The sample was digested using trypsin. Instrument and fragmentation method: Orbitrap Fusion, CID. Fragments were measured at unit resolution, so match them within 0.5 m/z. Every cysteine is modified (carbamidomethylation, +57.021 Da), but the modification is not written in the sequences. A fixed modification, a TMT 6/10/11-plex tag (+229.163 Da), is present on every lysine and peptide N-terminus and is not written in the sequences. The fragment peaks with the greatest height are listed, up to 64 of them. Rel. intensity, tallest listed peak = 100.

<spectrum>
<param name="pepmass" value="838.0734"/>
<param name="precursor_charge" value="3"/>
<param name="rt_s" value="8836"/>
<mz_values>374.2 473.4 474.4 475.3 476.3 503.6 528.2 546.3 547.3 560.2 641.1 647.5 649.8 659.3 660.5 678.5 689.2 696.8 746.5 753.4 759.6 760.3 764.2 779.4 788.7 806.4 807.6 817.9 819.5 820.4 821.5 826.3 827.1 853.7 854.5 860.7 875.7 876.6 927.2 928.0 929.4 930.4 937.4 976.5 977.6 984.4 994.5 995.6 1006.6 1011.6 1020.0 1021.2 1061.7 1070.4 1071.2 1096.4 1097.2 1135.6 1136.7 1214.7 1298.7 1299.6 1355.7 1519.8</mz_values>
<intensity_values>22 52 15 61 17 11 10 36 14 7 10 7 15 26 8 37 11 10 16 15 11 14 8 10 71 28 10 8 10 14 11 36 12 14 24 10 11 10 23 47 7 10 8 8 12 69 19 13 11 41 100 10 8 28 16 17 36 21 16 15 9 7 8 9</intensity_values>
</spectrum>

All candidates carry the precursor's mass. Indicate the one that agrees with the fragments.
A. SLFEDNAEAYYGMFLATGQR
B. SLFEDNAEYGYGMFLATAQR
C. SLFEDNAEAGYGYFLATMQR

B = SLFEDNAEYGYGMFLATAQR. Ion types: b and y; matched: 5 for A, 15 for B and 5 for C.

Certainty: 0.99
What each peak is:
- y3, 374.2
- y4, 475.3
- y5, 546.3
- y6, 659.3
- y7, 806.4
- y8, 937.4
- y9, 994.5
- y11, 1214.7
- y12^2, 689.2
- b7, 1006.6
- b8, 1135.6
- b9, 1298.7
- b10, 1355.7
- b10^2, 678.5
- b11^2, 760.3
- b12^2, 788.7
- b13^2, 853.7
- b15^2, 984.4
- b16^2, 1020.0
- y5-H2O, 528.2
- y9-H2O, 976.5
- b3-NH3, 560.2
- b12-H2O^2, 779.4
- y4 M+1, 476.3
- y5 M+1, 547.3
- y7 M+1, 807.6
- y9 M+1, 995.6
- b8 M+1, 1136.7
- b9 M+1, 1299.6